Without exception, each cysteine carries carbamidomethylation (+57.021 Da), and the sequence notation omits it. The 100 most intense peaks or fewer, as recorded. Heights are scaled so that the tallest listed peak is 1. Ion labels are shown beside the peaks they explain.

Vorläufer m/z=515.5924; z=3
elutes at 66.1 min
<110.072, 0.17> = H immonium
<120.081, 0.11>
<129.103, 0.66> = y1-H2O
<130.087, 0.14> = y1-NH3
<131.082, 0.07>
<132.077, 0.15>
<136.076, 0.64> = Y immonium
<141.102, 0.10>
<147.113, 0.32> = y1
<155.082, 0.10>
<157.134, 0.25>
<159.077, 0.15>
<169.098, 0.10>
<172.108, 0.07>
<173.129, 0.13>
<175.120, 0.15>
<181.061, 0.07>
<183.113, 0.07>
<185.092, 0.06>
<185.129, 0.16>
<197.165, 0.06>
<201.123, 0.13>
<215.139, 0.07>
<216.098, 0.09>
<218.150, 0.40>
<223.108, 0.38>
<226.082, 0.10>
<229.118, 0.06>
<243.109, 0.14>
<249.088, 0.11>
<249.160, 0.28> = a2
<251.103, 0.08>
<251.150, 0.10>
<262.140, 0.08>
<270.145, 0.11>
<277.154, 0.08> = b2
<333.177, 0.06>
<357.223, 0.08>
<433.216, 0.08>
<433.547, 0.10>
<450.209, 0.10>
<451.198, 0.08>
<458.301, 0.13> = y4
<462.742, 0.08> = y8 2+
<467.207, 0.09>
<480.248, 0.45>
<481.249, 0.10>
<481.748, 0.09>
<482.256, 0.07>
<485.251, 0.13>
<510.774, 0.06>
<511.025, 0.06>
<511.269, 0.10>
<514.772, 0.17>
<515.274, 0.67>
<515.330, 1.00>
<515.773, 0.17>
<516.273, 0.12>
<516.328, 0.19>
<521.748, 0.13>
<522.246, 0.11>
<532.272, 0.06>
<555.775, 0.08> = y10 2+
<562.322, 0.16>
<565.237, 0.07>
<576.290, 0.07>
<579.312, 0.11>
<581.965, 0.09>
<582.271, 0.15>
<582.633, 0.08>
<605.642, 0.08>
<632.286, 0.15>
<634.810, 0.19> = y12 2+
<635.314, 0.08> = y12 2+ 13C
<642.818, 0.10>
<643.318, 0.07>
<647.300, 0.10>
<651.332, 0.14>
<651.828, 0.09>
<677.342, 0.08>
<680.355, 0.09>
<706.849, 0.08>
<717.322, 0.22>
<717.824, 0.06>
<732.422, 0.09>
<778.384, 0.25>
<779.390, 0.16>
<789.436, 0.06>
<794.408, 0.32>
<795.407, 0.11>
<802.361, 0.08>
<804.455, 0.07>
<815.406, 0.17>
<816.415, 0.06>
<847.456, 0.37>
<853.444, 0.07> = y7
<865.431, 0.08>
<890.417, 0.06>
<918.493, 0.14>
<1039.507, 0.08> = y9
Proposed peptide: LYSAADAEEHPTIK
Est. probability: 99%
Calculated monoisotopic mass: 1543.7518 Da | Precursor error: +2.3 ppm | Explained intensity: 20% | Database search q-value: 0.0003 | Observed mass: 1543.755 Da | Order not fixed by the main ion series: L1-Y2, S3-A4, E8-H10, P11-I13

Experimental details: Sampled organism(s): Saccharomyces cerevisiae. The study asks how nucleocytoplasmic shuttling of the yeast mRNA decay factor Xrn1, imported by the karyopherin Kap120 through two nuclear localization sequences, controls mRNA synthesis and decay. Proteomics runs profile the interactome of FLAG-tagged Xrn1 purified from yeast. Experimental condition: treatment: anti-FLAG pull-down (bait Xrn1-FLAG); extract: SDS-PAGE in-gel tryptic digest. Cleaved with trypsin. Which instrument and fragmentation? Q Exactive and HCD.